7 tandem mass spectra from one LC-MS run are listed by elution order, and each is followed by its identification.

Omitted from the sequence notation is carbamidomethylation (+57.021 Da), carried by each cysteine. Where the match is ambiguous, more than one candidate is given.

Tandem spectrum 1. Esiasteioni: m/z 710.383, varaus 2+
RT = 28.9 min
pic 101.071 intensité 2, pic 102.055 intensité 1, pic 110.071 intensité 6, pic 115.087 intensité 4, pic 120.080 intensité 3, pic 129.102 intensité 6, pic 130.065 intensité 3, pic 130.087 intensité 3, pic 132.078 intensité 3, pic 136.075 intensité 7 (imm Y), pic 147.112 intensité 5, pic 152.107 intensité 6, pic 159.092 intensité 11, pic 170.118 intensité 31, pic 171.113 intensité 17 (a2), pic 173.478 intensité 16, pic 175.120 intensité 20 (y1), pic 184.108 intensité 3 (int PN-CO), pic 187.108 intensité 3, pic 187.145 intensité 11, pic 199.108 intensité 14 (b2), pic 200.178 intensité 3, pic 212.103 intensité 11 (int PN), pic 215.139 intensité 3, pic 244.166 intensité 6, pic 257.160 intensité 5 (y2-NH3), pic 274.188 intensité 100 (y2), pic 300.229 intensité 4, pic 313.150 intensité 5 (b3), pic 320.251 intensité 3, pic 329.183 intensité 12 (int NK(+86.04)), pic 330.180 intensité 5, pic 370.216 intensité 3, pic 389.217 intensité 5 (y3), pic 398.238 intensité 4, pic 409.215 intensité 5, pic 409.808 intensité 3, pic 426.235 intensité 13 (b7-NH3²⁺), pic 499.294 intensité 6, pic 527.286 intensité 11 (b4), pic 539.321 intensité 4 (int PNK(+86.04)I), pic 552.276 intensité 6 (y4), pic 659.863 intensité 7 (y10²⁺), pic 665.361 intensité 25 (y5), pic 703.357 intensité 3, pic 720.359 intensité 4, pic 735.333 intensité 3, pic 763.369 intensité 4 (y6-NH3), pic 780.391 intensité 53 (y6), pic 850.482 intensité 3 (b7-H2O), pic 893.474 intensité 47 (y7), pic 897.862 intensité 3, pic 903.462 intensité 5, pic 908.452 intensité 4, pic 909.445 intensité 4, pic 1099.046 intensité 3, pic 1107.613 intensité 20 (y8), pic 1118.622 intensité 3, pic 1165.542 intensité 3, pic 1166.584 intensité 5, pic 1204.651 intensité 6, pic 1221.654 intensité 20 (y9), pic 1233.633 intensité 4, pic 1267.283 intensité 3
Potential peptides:
1) TPNK(+86.04)IDLYDVR - strong

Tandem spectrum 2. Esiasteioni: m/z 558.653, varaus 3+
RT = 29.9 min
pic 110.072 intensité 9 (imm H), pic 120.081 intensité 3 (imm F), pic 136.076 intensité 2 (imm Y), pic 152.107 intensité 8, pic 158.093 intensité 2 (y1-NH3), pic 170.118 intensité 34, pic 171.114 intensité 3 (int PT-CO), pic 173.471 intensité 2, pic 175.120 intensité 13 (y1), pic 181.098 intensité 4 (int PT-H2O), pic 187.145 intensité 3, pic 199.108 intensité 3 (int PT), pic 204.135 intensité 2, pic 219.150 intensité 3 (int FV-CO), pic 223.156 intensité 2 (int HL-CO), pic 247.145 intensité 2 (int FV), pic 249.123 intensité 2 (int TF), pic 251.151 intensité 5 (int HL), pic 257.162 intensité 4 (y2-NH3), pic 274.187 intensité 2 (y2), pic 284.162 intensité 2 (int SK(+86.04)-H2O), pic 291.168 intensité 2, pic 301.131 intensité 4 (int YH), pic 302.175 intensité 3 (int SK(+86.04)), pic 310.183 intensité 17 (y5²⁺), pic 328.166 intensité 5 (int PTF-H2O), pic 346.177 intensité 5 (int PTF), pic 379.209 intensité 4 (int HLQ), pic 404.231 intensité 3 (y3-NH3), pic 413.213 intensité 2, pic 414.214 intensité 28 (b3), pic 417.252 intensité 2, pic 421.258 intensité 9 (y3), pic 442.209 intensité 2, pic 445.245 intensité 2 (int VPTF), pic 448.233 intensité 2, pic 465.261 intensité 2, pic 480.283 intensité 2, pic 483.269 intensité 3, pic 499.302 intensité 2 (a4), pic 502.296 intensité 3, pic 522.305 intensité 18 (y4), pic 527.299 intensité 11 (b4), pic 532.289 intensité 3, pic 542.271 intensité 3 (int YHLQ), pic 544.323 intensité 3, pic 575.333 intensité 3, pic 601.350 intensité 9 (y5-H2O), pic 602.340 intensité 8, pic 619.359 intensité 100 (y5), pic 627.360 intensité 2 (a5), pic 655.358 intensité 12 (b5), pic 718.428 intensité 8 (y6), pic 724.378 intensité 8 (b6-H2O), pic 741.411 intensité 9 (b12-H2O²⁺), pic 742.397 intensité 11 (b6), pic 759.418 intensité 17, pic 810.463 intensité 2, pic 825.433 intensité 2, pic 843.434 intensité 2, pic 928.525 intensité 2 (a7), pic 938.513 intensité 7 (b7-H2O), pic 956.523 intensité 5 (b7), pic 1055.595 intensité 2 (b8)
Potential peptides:
1) IYHLQSK(+86.04)VPTFVR - strong

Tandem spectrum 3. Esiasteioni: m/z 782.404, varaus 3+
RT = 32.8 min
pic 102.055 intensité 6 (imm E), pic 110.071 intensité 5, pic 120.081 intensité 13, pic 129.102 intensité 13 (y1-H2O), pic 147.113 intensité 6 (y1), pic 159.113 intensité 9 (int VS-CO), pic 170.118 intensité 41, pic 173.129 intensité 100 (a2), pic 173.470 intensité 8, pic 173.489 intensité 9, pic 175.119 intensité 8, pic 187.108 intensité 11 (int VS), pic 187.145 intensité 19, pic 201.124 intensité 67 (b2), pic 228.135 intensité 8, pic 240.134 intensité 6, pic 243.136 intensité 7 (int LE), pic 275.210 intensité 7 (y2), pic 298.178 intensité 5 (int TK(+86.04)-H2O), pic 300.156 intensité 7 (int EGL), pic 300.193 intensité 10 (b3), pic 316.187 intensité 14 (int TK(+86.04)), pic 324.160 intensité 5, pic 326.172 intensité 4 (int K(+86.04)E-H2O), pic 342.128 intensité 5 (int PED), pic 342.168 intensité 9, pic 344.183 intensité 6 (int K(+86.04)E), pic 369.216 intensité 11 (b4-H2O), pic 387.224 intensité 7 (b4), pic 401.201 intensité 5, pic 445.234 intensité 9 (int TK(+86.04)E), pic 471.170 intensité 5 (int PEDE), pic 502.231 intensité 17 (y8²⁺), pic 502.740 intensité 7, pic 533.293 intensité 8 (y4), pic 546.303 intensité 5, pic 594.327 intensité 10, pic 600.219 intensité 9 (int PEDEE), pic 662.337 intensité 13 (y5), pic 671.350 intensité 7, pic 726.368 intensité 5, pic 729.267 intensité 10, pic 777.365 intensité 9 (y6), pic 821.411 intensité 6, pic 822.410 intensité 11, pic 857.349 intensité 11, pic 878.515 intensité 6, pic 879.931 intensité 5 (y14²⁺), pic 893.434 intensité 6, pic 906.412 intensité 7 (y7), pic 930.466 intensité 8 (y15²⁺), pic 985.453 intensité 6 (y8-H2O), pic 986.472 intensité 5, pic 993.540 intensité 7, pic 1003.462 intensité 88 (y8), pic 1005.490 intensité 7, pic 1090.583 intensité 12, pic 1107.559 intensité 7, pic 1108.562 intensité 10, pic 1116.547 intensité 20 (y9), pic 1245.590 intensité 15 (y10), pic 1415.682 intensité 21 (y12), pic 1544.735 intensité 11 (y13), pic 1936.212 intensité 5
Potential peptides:
1) SLVSVTK(+86.04)EGLELPEDEEEKK - strong

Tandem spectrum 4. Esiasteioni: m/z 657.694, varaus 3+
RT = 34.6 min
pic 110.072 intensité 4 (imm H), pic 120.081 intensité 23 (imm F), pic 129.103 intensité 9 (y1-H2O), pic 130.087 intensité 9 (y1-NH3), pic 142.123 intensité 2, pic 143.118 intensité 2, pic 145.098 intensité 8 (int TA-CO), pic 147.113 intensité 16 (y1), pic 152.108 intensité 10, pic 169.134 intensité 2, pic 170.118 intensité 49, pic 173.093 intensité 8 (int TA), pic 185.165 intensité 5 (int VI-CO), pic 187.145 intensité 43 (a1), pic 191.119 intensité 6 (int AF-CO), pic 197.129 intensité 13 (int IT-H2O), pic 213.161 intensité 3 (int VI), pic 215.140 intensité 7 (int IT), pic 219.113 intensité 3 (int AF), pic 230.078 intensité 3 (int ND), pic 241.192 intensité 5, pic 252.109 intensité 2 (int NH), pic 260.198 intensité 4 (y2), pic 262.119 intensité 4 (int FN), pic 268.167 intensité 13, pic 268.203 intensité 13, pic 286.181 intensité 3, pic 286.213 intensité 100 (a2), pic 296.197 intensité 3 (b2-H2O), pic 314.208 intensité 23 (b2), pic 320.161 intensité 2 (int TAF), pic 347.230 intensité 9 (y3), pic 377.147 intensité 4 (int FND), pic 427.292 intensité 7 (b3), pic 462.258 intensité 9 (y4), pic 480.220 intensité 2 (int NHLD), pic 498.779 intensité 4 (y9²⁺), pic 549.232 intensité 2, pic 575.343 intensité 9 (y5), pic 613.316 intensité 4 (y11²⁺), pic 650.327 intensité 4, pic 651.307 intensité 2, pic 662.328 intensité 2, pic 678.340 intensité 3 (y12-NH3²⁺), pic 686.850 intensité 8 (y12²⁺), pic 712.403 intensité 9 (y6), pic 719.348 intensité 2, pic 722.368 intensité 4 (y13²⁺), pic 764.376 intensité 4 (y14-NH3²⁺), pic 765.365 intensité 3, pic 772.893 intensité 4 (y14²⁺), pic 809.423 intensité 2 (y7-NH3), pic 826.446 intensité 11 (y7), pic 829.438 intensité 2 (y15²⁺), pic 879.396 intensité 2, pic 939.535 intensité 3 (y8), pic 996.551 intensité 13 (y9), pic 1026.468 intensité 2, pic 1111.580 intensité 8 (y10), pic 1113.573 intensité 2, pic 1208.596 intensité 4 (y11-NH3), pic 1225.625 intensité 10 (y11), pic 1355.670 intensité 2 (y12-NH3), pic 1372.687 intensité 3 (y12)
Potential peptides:
1) K(+86.04)VITAFNDGLNHLDSLK - strong

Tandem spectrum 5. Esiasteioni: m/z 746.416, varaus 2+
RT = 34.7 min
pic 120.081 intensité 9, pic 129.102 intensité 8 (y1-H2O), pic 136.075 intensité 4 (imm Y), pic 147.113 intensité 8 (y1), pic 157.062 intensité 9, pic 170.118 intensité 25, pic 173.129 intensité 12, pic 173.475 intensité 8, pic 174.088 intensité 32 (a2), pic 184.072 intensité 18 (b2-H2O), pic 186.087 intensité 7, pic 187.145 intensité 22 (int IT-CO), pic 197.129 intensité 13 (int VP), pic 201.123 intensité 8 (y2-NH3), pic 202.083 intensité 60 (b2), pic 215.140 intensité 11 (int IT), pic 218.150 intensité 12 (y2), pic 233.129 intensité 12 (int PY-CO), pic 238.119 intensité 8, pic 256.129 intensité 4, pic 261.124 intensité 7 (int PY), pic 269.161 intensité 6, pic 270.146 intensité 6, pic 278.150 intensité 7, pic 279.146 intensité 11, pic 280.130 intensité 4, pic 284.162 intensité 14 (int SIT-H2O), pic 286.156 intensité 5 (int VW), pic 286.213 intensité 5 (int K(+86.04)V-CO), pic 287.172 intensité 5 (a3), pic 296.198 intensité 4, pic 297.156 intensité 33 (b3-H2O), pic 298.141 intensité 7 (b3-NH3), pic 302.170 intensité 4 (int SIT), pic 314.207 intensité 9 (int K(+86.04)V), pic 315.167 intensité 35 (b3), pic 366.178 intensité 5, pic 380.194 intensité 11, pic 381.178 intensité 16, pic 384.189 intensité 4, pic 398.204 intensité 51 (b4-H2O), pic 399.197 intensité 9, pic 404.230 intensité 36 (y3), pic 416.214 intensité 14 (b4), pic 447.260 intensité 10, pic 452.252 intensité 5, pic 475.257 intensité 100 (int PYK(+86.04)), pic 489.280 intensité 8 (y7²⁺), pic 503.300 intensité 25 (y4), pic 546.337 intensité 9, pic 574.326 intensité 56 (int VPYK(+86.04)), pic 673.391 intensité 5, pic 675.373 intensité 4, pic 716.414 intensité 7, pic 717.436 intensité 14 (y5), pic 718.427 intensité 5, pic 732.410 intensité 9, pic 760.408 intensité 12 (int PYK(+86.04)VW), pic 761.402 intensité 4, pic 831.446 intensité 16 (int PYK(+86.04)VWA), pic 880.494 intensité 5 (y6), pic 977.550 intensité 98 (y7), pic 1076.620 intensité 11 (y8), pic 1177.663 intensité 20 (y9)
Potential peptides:
1) NSITVPYK(+86.04)VWAK - strong

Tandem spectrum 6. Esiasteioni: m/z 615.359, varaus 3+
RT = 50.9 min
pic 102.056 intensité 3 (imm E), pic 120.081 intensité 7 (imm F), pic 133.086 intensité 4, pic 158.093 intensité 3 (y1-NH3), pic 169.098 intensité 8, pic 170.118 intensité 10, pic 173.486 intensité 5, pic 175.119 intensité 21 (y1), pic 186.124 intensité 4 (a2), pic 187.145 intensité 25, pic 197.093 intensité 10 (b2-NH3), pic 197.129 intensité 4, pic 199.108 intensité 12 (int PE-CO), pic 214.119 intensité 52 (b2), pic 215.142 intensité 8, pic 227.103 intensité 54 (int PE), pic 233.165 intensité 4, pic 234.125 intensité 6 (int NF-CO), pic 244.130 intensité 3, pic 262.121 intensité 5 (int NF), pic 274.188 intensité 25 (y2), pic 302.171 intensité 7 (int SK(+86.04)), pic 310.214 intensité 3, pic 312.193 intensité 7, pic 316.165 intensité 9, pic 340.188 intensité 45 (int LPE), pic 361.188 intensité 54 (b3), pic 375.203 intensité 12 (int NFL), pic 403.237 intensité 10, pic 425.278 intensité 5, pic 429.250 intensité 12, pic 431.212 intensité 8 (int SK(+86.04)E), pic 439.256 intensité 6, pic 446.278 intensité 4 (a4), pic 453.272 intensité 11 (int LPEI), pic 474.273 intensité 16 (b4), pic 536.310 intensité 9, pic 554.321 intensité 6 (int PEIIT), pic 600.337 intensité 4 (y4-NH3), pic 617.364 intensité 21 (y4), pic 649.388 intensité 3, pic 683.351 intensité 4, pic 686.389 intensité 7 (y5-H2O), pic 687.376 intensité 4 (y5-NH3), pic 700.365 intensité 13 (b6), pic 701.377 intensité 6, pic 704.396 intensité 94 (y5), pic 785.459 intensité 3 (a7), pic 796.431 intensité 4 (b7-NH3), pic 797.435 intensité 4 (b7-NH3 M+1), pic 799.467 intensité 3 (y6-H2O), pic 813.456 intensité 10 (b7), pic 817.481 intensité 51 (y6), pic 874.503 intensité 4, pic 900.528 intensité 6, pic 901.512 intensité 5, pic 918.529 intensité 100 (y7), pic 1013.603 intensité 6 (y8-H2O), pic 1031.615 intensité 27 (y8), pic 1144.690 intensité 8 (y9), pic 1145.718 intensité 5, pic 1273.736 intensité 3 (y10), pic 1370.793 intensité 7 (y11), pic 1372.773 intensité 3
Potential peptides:
1) VNFLPEIITLSK(+86.04)EVR - strong

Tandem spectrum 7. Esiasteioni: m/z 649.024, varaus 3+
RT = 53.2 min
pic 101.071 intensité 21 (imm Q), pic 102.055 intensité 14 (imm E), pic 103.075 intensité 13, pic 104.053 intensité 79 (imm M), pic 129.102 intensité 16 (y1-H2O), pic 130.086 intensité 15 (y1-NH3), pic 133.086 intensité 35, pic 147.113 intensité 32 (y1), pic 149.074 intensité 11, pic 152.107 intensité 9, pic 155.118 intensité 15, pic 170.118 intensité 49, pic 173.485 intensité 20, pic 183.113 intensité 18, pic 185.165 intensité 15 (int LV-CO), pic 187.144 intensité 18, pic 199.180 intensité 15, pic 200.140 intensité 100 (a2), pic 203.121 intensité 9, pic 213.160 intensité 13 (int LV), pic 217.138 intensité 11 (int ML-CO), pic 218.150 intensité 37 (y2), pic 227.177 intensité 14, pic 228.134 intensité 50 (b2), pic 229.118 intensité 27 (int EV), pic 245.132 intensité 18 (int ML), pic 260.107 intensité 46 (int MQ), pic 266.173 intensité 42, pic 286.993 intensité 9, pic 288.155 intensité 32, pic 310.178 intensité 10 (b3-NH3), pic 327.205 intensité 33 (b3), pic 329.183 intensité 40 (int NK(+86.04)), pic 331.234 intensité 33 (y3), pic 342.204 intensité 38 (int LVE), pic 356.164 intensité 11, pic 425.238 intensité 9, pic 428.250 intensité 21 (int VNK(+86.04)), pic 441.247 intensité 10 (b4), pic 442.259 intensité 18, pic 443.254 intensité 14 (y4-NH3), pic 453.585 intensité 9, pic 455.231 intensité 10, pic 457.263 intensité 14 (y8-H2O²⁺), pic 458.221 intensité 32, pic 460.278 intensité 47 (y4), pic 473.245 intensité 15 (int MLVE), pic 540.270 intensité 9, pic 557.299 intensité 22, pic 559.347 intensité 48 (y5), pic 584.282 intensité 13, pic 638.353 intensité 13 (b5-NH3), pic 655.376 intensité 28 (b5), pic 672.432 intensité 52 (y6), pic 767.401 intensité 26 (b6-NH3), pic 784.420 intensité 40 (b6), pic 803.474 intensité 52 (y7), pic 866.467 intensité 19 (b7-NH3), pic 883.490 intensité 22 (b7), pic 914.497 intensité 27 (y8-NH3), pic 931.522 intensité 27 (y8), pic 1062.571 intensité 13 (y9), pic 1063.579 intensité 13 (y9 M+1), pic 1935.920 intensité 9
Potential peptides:
1) NLVNK(+86.04)EVMQMLVELAK - strong

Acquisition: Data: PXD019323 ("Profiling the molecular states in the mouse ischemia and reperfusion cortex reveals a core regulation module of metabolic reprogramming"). The sample was obtained from Mus musculus. The digesting enzyme was trypsin. Instrument used: Q Exactive Plus. Fragmentation used: HCD.